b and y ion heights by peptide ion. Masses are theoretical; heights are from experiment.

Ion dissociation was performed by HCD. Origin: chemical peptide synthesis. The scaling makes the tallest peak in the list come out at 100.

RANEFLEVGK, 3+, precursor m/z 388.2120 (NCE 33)
147.113;15 [y(1)]
204.134;53 [y(2)]
228.146;6 [b(2)]
236.119;1 [b(4)^2]
273.168;1 [y(5)^2]
303.203;33 [y(3)]
342.188;34 [b(3)]
432.245;19 [y(4)]
471.231;100 [b(4)]
545.329;20 [y(5)]
618.299;24 [b(5)]
692.398;2 [y(6)]
731.383;3 [b(6)]
860.426;1 [b(7)]

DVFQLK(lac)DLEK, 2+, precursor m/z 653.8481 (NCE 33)
147.113;100 [y(1)]
215.103;50 [b(2)]
276.155;17 [y(2)]
362.171;12 [b(3)]
389.239;18 [y(3)]
504.266;26 [y(4)]
516.274;10 [b(8)^2]
704.383;71 [y(5)]
817.467;86 [y(6)]
945.525;21 [y(7)]
1092.594;39 [y(8)]

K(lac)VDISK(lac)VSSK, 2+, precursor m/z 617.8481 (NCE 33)
147.113;17 [y(1)]
234.145;5 [y(2)]
300.192;18 [b(2)]
321.177;20 [y(3)]
415.219;26 [b(3)]
420.245;13 [y(4)]
528.303;2 [b(4)]
615.335;6 [b(5)]
620.361;10 [y(5)]
707.393;32 [y(6)]
820.477;16 [y(7)]
935.504;100 [y(8)]
1034.573;20 [y(9)]

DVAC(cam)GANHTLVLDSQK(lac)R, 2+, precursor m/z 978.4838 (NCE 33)
175.119;35 [y(1)]
215.103;24 [b(2)]
286.140;11 [b(3)]
375.235;7 [y(2)]
590.326;100 [y(4)]
634.852;6 [y(10)^2]
691.873;4 [y(11)^2]
705.353;36 [y(5)]
755.902;10 [y(13)^2]
818.437;61 [y(6)]
891.428;11 [b(16)^2]
917.505;54 [y(7)]
920.970;5 [y(16)^2]
1030.589;70 [y(8)]
1131.637;88 [y(9)]
1268.696;60 [y(10)]
1382.739;24 [y(11)]
1453.776;11 [y(12)]
1510.797;20 [y(13)]

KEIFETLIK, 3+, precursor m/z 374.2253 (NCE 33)
147.113;100 [y(1)]
187.144;36 [y(3)^2]
258.145;3 [b(2)]
260.197;92 [y(2)]
371.229;3 [b(3)]
373.281;17 [y(3)]
474.329;14 [y(4)]
518.297;5 [b(4)]
603.371;4 [y(5)]
647.340;3 [b(5)]

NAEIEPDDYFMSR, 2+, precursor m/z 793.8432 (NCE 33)
175.119;9 [y(1)]
186.087;44 [b(2)]
262.151;6 [y(2)]
315.130;48 [b(3)]
393.191;4 [y(3)]
428.214;7 [b(4)]
515.719;4 [y(8)^2]
540.260;5 [y(4)]
557.257;2 [b(5)]
703.323;26 [y(5)]
818.350;20 [y(6)]
933.377;5 [y(7)]
1030.430;100 [y(8)]
1159.472;36 [y(9)]
1272.557;27 [y(10)]
1401.599;7 [y(11)]

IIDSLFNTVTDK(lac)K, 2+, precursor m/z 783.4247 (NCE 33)
147.113;35 [y(1)]
227.175;57 [b(2)]
342.202;38 [b(3)]
347.229;87 [y(2)]
429.234;42 [b(4)]
462.256;24 [y(3)]
563.304;64 [y(4)]
662.372;24 [y(5)]
763.420;30 [y(6)]
877.463;67 [y(7)]
1024.531;100 [y(8)]
1137.615;25 [y(9)]
1224.647;35 [y(10)]
1339.674;96 [y(11)]
1452.758;7 [y(12)]